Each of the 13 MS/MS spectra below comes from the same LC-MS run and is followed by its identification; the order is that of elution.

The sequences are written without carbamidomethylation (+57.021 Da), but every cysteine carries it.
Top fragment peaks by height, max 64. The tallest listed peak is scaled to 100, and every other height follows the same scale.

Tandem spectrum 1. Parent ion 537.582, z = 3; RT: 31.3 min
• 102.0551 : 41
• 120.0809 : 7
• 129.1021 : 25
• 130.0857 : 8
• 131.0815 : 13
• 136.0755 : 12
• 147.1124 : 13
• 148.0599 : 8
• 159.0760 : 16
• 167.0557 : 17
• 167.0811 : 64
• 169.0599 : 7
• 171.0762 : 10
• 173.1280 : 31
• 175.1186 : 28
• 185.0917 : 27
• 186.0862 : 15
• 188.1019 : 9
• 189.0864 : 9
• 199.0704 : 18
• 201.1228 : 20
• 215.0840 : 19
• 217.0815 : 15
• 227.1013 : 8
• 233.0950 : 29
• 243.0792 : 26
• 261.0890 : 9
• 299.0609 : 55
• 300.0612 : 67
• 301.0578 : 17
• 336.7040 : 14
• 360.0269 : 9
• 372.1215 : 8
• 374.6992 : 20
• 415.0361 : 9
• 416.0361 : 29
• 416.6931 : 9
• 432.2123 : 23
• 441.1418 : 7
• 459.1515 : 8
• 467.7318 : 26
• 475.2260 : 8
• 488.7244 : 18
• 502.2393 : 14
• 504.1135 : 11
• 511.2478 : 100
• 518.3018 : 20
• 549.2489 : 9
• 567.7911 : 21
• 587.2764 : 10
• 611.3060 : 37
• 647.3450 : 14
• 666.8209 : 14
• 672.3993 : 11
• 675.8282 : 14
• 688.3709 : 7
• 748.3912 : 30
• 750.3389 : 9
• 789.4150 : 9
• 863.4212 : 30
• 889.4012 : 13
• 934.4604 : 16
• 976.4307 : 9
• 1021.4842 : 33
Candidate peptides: {"EMESLSADTESQKR": "99%"}
Fragment annotation: 175.1186 y1; 518.3018 y4; 647.3450 y5; 748.3912 y6; 374.6992 y6^2; 863.4212 y7; 432.2123 y7^2; 934.4604 y8; 467.7318 y8^2; 1021.4842 y9; 511.2478 y9^2; 567.7911 y10^2; 611.3060 y11^2; 675.8282 y12^2; 261.0890 b2; 502.2393 y9-H2O^2; 666.8209 y12-H2O^2; 243.0792 b2-H2O; 372.1215 b3-H2O; 459.1515 b4-H2O; 102.0551 a1; 233.0950 a2; 131.0815 internal SA-CO; 159.0760 internal SA; 173.1280 internal SL-CO; 189.0864 internal ES-CO; 199.0704 internal ES-H2O; 201.1228 internal SL; 217.0815 internal ES

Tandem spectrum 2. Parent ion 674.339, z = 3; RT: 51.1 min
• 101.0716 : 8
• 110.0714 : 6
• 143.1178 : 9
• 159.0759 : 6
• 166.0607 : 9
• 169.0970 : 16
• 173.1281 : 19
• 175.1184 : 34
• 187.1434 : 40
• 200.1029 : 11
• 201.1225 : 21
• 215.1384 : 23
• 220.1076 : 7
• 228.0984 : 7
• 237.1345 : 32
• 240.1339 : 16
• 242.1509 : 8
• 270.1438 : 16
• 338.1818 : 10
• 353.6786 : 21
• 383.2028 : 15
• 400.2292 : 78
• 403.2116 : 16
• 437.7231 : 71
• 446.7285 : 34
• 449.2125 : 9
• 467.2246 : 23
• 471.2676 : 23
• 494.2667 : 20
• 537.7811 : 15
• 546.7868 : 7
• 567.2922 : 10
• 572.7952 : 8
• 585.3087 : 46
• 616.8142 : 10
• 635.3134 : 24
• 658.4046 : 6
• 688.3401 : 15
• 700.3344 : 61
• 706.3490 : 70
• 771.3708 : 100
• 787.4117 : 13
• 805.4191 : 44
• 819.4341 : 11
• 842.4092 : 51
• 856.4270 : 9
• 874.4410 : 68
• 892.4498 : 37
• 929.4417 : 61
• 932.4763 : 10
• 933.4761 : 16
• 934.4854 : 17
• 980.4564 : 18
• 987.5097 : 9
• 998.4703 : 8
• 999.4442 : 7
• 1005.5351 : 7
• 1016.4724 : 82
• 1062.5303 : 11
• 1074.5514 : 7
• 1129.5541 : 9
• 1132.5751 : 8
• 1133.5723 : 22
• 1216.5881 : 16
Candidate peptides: {"VHTEPAAVSLSSAADNAPQR": "99%"}
Fragment annotation: 175.1184 y1; 400.2292 y3; 471.2676 y4; 585.3087 y5; 700.3344 y6; 771.3708 y7; 842.4092 y8; 929.4417 y9; 1016.4724 y10; 1129.5541 y11; 1216.5881 y12; 237.1345 b2; 338.1818 b3; 467.2246 b4; 635.3134 b6; 706.3490 b7; 353.6786 b7^2; 805.4191 b8; 403.2116 b8^2; 892.4498 b9; 446.7285 b9^2; 1005.5351 b10; 546.7868 b11^2; 383.2028 y3-NH3; 998.4703 y10-H2O; 999.4442 y10-NH3; 449.2125 b4-H2O; 688.3401 b7-H2O; 787.4117 b8-H2O; 874.4410 b9-H2O; 437.7231 b9-H2O^2; 494.2667 b10-H2O^2; 1074.5514 b11-H2O; 537.7811 b11-H2O^2; 616.8142 b13-H2O^2; 159.0759 internal SA; 169.0970 internal PA; 173.1281 internal SL-CO; 201.1225 internal SL; 240.1339 internal PAA; 242.1509 internal AAV; 101.0716 Q immonium; 110.0714 H immonium

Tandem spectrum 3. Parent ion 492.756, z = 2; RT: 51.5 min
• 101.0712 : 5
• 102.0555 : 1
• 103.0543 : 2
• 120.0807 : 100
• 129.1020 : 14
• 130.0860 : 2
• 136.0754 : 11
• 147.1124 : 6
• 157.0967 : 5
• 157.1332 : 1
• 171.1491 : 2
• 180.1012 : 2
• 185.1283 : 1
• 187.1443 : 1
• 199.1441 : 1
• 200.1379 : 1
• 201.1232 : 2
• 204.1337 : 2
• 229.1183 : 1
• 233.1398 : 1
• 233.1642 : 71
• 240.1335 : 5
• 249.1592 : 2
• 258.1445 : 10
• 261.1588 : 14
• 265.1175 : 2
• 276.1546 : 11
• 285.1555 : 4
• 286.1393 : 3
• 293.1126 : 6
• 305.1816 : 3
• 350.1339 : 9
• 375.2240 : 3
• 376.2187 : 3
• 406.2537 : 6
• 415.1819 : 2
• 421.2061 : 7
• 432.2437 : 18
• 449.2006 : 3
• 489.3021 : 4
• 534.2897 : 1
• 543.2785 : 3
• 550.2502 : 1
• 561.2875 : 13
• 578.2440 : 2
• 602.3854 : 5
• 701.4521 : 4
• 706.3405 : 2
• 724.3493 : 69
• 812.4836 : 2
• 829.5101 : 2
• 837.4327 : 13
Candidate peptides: {"FLYEGVEK": "99%"}
Fragment annotation: 147.1124 y1; 276.1546 y2; 375.2240 y3; 432.2437 y4; 561.2875 y5; 724.3493 y6; 837.4327 y7; 261.1588 b2; 129.1020 y1-H2O; 130.0860 y1-NH3; 258.1445 y2-H2O; 543.2785 y5-H2O; 706.3405 y6-H2O; 233.1642 a2; 201.1232 internal VE-CO; 229.1183 internal VE; 265.1175 internal YE-CO; 286.1393 internal EGV; 293.1126 internal YE; 350.1339 internal YEG; 415.1819 internal EGVE; 449.2006 internal YEGV; 102.0555 E immonium; 120.0807 F immonium; 136.0754 Y immonium
Further peaks fit a co-eluting peptide: GVQVIIATGK/2 at m/z 493.31, with 157.0967 b2; 204.1337 y2; 285.1555 b3; 305.1816 y3; 376.2187 y4; 489.3021 y5; 602.3854 y6; 701.4521 y7; 829.5101 y8

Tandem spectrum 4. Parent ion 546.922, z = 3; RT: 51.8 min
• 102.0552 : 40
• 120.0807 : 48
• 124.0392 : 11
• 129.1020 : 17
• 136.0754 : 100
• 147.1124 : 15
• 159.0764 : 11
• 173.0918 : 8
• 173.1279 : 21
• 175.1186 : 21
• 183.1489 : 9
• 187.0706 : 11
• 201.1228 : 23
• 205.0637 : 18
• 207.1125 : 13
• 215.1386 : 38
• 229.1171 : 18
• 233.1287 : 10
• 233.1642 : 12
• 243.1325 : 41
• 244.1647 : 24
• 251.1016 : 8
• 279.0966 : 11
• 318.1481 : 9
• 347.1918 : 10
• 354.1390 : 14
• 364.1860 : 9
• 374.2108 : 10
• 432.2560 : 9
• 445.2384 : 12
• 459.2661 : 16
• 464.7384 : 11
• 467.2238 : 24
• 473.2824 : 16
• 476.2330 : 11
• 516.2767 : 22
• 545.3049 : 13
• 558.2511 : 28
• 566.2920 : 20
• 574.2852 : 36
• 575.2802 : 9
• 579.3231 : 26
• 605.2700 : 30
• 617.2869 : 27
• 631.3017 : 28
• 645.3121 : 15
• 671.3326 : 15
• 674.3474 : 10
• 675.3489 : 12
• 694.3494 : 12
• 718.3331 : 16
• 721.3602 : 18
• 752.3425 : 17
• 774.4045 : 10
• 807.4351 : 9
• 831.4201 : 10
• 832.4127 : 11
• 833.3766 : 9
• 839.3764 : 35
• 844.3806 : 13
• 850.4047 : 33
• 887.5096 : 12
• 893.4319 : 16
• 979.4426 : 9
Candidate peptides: {"NKDAELESFEEAEK": "99%"}
Fragment annotation: 147.1124 y1; 347.1918 y3; 476.2330 y4; 605.2700 y5; 752.3425 y6; 839.3764 y7; 558.2511 b5; 671.3326 b6; 129.1020 y1-H2O; 102.0552 E immonium; 120.0807 F immonium

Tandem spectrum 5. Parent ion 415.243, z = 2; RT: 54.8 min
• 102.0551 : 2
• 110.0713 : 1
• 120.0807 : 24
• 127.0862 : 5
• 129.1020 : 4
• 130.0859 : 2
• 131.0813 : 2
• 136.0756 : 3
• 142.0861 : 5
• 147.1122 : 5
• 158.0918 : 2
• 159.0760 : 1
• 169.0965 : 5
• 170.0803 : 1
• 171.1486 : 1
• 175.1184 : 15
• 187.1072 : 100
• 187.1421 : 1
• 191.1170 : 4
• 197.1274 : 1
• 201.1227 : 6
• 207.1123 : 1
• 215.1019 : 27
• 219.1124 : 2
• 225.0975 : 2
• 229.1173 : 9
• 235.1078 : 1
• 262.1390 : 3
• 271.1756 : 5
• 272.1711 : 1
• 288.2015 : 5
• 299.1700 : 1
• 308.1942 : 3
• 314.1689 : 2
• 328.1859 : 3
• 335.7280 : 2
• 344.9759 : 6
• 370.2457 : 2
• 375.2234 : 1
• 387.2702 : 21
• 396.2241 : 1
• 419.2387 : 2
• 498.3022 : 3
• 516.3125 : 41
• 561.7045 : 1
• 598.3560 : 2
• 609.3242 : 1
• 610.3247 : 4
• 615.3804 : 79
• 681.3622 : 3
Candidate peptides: {"DVVEVLR": "99%"}
Fragment annotation: 175.1184 y1; 288.2015 y2; 387.2702 y3; 516.3125 y4; 615.3804 y5; 308.1942 y5^2; 215.1019 b2; 314.1689 b3; 158.0918 y1-NH3; 271.1756 y2-NH3; 370.2457 y3-NH3; 498.3022 y4-H2O; 598.3560 y5-NH3; 187.1072 a2; 201.1227 internal VE-CO; 229.1173 internal VE; 328.1859 internal VVE; 102.0551 E immonium

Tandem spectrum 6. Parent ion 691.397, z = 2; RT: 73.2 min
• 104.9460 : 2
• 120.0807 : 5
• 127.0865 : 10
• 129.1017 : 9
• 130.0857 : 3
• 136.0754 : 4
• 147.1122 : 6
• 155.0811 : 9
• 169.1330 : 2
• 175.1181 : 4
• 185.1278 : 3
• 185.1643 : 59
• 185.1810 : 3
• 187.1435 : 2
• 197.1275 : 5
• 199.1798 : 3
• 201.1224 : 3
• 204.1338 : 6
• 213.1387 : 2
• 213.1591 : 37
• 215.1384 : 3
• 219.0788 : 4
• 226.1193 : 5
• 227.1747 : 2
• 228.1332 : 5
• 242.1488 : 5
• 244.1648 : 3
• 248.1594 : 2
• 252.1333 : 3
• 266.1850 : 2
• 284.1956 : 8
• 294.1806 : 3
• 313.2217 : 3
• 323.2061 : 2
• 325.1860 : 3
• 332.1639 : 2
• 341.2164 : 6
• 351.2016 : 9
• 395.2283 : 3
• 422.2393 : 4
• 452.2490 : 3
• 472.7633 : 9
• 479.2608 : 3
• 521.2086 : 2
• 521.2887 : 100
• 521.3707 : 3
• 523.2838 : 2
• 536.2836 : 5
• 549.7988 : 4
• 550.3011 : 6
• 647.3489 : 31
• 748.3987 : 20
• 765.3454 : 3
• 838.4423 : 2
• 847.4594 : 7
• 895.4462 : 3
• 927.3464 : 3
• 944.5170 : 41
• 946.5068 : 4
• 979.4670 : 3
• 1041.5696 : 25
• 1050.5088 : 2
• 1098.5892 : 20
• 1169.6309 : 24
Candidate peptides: {"VIAGPPVTPAGAFGK": "99%"}
Fragment annotation: 147.1122 y1; 204.1338 y2; 351.2016 y3; 422.2393 y4; 479.2608 y5; 550.3011 y6; 647.3489 y7; 748.3987 y8; 847.4594 y9; 944.5170 y10; 472.7633 y10^2; 1041.5696 y11; 521.2887 y11^2; 1098.5892 y12; 549.7988 y12^2; 1169.6309 y13; 213.1591 b2; 284.1956 b3; 341.2164 b4; 129.1017 y1-H2O; 130.0857 y1-NH3; 266.1850 b3-H2O; 323.2061 b4-H2O; 185.1643 a2; 313.2217 a4; 127.0865 internal GP-CO; 155.0811 internal GP; 169.1330 internal PV-CO; 185.1278 internal IA; 197.1275 internal PV; 201.1224 internal VT; 226.1193 internal AGP; 242.1488 internal IAG; 252.1333 internal GPP; 294.1806 internal PPV; 395.2283 internal PPVT; 523.2838 internal PVTPAG; 120.0807 F immonium

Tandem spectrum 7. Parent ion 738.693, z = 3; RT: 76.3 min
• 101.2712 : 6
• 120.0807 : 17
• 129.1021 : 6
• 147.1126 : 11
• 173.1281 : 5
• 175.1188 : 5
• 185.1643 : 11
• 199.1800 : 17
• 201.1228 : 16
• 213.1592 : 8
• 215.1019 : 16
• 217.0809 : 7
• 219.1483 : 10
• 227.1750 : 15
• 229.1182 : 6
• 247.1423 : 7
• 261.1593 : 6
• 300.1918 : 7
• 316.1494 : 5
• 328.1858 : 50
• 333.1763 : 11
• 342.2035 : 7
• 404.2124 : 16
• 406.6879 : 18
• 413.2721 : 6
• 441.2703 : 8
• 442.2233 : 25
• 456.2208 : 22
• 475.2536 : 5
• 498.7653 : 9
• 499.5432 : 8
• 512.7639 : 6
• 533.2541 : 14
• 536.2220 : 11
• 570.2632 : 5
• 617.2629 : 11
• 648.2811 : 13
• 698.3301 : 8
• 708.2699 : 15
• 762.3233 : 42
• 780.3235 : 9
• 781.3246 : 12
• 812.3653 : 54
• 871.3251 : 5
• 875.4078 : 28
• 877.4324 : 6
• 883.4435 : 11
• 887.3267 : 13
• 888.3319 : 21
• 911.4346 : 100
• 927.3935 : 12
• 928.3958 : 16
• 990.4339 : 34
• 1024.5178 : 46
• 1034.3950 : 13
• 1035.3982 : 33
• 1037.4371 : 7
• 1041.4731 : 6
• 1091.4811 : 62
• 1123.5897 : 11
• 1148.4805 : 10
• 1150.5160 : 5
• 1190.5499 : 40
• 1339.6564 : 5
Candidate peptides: {"VFADHGANVIVTDINDEAGEK": "99%"}
Fragment annotation: 147.1126 y1; 333.1763 y3; 404.2124 y4; 533.2541 y5; 648.2811 y6; 762.3233 y7; 875.4078 y8; 990.4339 y9; 1091.4811 y10; 1190.5499 y11; 247.1423 b2; 570.2632 b5; 698.3301 b7; 812.3653 b8; 406.6879 b8^2; 911.4346 b9; 456.2208 b9^2; 1024.5178 b10; 512.7639 b10^2; 1123.5897 b11; 1339.6564 b13; 129.1021 y1-H2O; 316.1494 y3-NH3; 219.1483 a2; 883.4435 a9; 173.1281 internal VT-CO; 185.1643 internal VI-CO; 201.1228 internal VT; 213.1592 internal VI; 217.0809 internal TD; 229.1182 internal DI; 413.2721 internal VIVT; 120.0807 F immonium

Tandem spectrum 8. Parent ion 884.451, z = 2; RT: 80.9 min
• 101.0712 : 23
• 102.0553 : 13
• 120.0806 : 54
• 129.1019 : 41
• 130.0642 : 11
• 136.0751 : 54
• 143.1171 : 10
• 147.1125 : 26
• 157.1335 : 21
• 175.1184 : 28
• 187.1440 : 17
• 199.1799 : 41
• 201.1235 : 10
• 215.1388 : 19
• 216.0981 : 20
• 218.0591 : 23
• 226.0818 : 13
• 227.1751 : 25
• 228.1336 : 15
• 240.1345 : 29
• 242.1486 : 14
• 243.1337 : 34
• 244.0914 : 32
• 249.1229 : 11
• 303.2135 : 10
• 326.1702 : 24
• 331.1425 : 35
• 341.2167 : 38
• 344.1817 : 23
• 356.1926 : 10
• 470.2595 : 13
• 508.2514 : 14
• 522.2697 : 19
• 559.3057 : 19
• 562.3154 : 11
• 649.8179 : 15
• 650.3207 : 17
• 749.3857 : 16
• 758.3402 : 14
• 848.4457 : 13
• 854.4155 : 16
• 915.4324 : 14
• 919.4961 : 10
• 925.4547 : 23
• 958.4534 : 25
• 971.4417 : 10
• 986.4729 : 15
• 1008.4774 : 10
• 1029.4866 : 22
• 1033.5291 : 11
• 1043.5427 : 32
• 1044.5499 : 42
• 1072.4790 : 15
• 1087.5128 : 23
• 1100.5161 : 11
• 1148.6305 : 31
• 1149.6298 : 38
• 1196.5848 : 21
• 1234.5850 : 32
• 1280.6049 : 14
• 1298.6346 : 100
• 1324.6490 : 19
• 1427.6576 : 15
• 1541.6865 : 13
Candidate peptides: {"GCLIQYNAVVQNFNK": "99%"}
Fragment annotation: 147.1125 y1; 522.2697 y4; 650.3207 y5; 749.3857 y6; 848.4457 y7; 919.4961 y8; 1033.5291 y9; 1196.5848 y10; 1324.6490 y11; 218.0591 b2; 331.1425 b3; 129.1019 y1-H2O; 101.0712 Q immonium; 120.0806 F immonium; 136.0751 Y immonium

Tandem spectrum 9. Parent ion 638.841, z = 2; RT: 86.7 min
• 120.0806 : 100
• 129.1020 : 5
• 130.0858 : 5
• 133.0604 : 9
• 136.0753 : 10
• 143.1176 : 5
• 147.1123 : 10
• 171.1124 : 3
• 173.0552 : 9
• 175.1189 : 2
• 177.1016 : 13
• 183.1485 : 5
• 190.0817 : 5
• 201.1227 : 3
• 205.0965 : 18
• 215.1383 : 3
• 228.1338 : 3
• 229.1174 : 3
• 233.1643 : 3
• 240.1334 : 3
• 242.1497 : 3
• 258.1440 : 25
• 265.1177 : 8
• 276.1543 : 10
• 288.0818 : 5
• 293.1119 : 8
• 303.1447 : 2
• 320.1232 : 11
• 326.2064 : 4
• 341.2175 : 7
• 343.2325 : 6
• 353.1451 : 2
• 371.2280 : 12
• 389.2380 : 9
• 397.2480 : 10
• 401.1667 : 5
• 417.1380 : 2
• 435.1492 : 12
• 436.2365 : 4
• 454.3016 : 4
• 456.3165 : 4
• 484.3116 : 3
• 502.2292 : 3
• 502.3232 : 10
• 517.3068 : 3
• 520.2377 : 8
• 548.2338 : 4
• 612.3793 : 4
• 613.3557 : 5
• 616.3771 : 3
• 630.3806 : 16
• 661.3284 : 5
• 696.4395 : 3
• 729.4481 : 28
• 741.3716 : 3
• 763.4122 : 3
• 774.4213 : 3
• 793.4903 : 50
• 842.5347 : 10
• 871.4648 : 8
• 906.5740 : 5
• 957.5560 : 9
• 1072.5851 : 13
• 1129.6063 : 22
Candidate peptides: {"FGDDLVQLIEK": "99%"}
Fragment annotation: 147.1123 y1; 276.1543 y2; 389.2380 y3; 502.3232 y4; 630.3806 y5; 729.4481 y6; 842.5347 y7; 957.5560 y8; 1072.5851 y9; 1129.6063 y10; 205.0965 b2; 320.1232 b3; 435.1492 b4; 548.2338 b5; 129.1020 y1-H2O; 130.0858 y1-NH3; 258.1440 y2-H2O; 371.2280 y3-H2O; 484.3116 y4-H2O; 613.3557 y5-NH3; 417.1380 b4-H2O; 177.1016 a2; 520.2377 a5; 173.0552 internal GD; 201.1227 internal DL-CO; 228.1338 internal VQ; 229.1174 internal DL; 242.1497 internal QL; 288.0818 internal GDD; 341.2175 internal LVQ; 401.1667 internal GDDL; 454.3016 internal LVQL; 120.0806 F immonium

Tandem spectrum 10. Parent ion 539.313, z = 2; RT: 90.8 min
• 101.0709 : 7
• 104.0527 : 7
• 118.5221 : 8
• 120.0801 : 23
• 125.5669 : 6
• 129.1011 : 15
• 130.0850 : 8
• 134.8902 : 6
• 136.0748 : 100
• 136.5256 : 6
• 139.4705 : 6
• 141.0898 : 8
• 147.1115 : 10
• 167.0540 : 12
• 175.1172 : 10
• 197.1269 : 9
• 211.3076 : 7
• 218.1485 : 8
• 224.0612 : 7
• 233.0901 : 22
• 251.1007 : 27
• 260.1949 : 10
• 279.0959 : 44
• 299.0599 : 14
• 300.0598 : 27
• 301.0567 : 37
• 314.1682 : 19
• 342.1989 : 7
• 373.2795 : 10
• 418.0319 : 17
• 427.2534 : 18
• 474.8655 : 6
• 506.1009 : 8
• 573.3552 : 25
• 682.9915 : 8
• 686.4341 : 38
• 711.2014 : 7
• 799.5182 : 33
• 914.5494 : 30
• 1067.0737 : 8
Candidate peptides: {"YDLLAELIK": "99%"}
Fragment annotation: 147.1115 y1; 260.1949 y2; 373.2795 y3; 573.3552 y5; 686.4341 y6; 799.5182 y7; 914.5494 y8; 279.0959 b2; 129.1011 y1-H2O; 130.0850 y1-NH3; 251.1007 a2; 314.1682 internal LAE; 342.1989 internal DLL; 427.2534 internal LLAE; 136.0748 Y immonium

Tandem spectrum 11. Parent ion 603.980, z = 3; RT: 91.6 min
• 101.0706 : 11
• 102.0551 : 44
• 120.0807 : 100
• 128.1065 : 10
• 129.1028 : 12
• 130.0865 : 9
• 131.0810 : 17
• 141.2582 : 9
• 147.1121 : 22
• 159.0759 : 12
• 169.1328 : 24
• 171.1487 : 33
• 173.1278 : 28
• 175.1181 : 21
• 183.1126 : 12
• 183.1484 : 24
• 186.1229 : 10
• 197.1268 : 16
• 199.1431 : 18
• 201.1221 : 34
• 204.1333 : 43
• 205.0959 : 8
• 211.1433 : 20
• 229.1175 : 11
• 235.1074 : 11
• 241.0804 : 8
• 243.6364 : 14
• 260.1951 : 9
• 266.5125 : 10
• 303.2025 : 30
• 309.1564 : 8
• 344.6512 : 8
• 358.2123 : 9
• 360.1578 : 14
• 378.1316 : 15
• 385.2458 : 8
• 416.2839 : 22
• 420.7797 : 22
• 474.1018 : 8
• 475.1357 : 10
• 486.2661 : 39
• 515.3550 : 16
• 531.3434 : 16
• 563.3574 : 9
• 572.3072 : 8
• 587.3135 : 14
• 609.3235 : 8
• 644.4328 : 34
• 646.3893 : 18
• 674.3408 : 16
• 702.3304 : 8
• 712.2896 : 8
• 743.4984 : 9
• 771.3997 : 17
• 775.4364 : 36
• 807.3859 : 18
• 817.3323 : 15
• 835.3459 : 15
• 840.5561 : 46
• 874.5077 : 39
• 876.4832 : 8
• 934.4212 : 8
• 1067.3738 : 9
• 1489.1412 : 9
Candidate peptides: {"SAFSDGFEEPVIATVLK": "99%"}
Fragment annotation: 147.1121 y1; 260.1951 y2; 531.3434 y5; 644.4328 y6; 743.4984 y7; 840.5561 y8; 420.7797 y8^2; 159.0759 b2; 712.2896 b7; 129.1028 y1-H2O; 130.0865 y1-NH3; 131.0810 a2; 385.2458 internal VIAT; 102.0551 E immonium; 120.0807 F immonium

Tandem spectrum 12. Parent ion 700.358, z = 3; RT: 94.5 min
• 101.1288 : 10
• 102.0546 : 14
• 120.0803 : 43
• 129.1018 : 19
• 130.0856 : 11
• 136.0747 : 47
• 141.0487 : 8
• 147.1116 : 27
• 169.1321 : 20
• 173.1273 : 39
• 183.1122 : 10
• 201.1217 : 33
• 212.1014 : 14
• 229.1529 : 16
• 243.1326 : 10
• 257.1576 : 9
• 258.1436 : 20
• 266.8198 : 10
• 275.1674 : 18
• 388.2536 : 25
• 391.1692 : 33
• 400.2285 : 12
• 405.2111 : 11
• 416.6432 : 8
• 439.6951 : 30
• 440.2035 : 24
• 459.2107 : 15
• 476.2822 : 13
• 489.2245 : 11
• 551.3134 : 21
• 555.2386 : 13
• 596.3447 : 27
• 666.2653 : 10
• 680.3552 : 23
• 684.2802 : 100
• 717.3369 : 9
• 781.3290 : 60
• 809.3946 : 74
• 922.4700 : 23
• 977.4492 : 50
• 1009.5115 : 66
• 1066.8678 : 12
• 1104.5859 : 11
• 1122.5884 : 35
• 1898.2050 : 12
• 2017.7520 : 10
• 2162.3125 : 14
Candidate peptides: {"NPDIDEPPVLSLEEYLQK": "90%", "PNDIDEPPVLSLEEYLQK": "10%"}
Fragment annotation (best match): 147.1116 y1; 275.1674 y2; 388.2536 y3; 551.3134 y4; 680.3552 y5; 809.3946 y6; 405.2111 y6^2; 922.4700 y7; 1009.5115 y8; 1122.5884 y9; 212.1014 b2; 440.2035 b4; 555.2386 b5; 684.2802 b6; 781.3290 b7; 977.4492 b9; 129.1018 y1-H2O; 130.0856 y1-NH3; 257.1576 y2-H2O; 258.1436 y2-NH3; 1104.5859 y9-H2O; 666.2653 b6-H2O; 173.1273 internal LS-CO; 183.1122 internal LS-H2O; 201.1217 internal LS; 243.1326 internal LE; 102.0546 E immonium; 136.0747 Y immonium

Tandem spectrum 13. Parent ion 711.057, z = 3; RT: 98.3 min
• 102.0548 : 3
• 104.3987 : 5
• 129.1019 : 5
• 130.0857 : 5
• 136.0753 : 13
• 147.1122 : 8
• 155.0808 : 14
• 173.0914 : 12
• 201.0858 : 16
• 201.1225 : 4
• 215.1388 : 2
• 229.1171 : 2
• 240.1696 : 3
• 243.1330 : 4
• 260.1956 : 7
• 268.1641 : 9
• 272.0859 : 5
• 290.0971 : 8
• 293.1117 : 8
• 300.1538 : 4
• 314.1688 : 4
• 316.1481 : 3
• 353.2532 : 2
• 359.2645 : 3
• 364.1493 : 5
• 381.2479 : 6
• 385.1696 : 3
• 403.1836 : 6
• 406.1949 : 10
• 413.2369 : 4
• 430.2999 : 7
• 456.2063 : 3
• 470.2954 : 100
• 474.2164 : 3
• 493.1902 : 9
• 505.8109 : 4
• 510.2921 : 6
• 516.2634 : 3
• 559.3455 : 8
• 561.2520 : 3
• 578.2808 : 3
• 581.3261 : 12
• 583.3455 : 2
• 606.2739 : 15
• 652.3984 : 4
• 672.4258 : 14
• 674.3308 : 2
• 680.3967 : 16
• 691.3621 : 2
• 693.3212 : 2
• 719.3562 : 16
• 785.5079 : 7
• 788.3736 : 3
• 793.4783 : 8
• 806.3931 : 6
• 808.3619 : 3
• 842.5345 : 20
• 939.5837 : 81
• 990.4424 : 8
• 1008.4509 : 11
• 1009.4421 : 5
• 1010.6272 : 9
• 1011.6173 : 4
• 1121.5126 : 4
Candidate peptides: {"AEYELLSSDLAPGLLEAVIK": "99%"}
Fragment annotation: 147.1122 y1; 260.1956 y2; 359.2645 y3; 430.2999 y4; 559.3455 y5; 672.4258 y6; 785.5079 y7; 842.5345 y8; 939.5837 y9; 470.2954 y9^2; 1010.6272 y10; 505.8109 y10^2; 201.0858 b2; 364.1493 b3; 493.1902 b4; 606.2739 b5; 719.3562 b6; 806.3931 b7; 1008.4509 b9; 129.1019 y1-H2O; 130.0857 y1-NH3; 788.3736 b7-H2O; 990.4424 b9-H2O; 173.0914 a2; 578.2808 a5; 691.3621 a6; 155.0808 internal PG; 201.1225 internal LS; 215.1388 internal EL-CO; 229.1171 internal DL; 243.1330 internal EL; 268.1641 internal PGL; 272.0859 internal SSD-H2O; 290.0971 internal SSD; 293.1117 internal EY; 300.1538 internal DLA; 314.1688 internal LEA; 316.1481 internal SDL; 381.2479 internal PGLL; 403.1836 internal LSSD; 406.1949 internal YEL; 413.2369 internal GLLE; 510.2921 internal PGLLE; 581.3261 internal PGLLEA; 102.0548 E immonium; 136.0753 Y immonium

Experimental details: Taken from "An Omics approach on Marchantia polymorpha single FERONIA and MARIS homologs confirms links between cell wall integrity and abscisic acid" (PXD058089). The biological material was derived from Marchantia polymorpha. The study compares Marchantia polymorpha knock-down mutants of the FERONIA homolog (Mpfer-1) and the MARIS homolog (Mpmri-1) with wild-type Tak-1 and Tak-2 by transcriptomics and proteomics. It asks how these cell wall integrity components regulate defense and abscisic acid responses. Experimental condition: run type: fraction series; material: thallus with rhizoids; pooled conditions: Tak-1, Tak-2, Mpfer-1, Mpmri-1; extract: strong cation exchange fractionation; fraction: SCX fraction 6. Digested with trypsin. Recorded with HCD fragmentation (instrument: Q Exactive Plus).